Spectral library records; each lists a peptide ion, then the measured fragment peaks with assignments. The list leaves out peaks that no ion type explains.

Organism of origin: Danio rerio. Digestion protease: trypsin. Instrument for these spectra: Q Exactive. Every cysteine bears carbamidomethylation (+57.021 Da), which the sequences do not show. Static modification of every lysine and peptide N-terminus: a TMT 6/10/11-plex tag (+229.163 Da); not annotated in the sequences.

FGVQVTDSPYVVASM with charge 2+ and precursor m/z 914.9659
• 136.076|17% (imm Y)
• 150.059|19% (y1)
• 233.129|72% (int(PY-CO))
• 261.123|28% (int(PY))
• 533.330|28% (b3)
• 661.386|96% (b4)
• 760.457|60% (b5)
• 861.505|24% (b6)
• 976.529|58% (b7)
• 1045.549|25% (b8-H2O)
• 1046.555|28% (b8-H2O+i)
• 1063.565|100% (b8)
Confidence in the match: 0.99